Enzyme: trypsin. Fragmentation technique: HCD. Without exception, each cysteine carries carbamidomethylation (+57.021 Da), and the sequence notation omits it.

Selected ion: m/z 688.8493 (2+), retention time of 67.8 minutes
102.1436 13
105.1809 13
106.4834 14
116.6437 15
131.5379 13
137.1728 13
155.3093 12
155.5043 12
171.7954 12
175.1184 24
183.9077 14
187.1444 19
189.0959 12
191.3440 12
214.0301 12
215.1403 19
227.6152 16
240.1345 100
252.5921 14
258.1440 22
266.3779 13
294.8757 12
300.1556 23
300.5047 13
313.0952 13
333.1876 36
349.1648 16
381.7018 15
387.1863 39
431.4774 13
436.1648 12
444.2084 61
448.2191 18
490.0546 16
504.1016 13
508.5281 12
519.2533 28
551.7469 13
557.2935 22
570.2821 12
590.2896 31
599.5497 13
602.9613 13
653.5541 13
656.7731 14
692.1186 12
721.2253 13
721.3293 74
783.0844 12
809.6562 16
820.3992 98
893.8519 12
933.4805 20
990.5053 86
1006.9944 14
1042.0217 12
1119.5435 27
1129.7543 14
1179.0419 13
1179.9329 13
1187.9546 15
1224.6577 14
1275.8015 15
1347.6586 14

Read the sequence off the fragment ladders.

Converting the precursor at m/z 688.8493 (2+) to neutral mass gives 1375.684 Da.

y ions, from the C-terminus, starting at water plus a proton (19.018):
y1 175.1184: +156.1006 = R
y3 333.1876: +158.0692 = maybe A + S, or G + T; order not shown
y4 448.2191: +115.0315 = D
y5 519.2533: +71.0342 = A
y6 590.2896: +71.0363 = A
y7 721.3293: +131.0397 = M
y8 820.3992: +99.0699 = V
y9 933.4805: +113.0813 = L/I
y10 990.5053: +57.0248 = G
y11 1119.5435: +129.0382 = E
Remaining mass between the last y ion and MH+: 257.15 = maybe E + K, or R + T; order not shown

With a proton (1.007) as the starting point, the b ladder from the N-terminus reads:
b2 258.1440: +257.1367 = maybe E + K, or R + T; order not shown
b3 387.1863: +129.0423 = E
b4 444.2084: +57.0221 = G
b5 557.2935: +113.0851 = L/I

That gives (257.1367 Da)EGLVMAAD(158.0692 Da)R; these steps do not settle the rest. Each L may be isoleucine.

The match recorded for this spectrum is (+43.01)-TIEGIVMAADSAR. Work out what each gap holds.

Gap 257.1367 -> (+43.01)-TI (257.138)
Gap 158.0692 -> SA (158.069)
Its calculated mass is 1375.677 Da, and the precursor gives 1375.684.

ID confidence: almost certain
Ion assignments: 175.1184 = y1 +R; 333.1876 = y3 +SA; 448.2191 = y4 +D; 519.2533 = y5 +A; 590.2896 = y6 +A; 721.3293 = y7 +M; 820.3992 = y8 +V; 933.4805 = y9 +I; 990.5053 = y10 +G; 1119.5435 = y11 +E; 258.1440 = b2 +(+43.01)-TI; 387.1863 = b3 +E; 444.2084 = b4 +G; 557.2935 = b5 +I; 240.1345 = b2-H2O; 300.1556 = internal-IEG